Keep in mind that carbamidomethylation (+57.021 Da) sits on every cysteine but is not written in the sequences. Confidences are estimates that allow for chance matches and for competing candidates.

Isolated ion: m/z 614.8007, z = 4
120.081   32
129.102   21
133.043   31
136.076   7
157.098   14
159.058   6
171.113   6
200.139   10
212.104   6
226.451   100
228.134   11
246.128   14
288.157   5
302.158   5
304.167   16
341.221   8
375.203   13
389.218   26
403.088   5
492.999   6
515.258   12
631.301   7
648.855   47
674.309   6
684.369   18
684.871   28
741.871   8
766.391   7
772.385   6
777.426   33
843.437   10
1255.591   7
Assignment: IGTDGTQVAMVQFTDDPRTEFK (probable)
Mods: none
Calculated mass: 2455.1689 Da
Share of listed intensity explained: 29%
Cleavages seen: 5 of 21
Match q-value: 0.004
From protein: Collagen alpha-1(XIV) chain (COL14A1, Q05707)
Residues: 1065-1086
Order not fixed by the main ion series: I1-G2, T3-V8, A9-M10, V11-Q12, F13-D16, P17-K22
Peaks accounted for: 777.426 (y6) | 389.218 (y6^2) | 1255.591 (y10) | 741.871 (y12^2) | 171.113 (b2) | 772.385 (b8) | 129.102 (y1-H2O) | 375.203 (VQF internal) | 120.081 (imm(F))

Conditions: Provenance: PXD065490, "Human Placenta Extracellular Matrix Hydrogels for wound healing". The sample was prepared from Homo sapiens. Sample conditions: material: decellularized placental extracellular matrix. Enzymatic digestion was performed using trypsin. Acquisition was done on Orbitrap Exploris 480.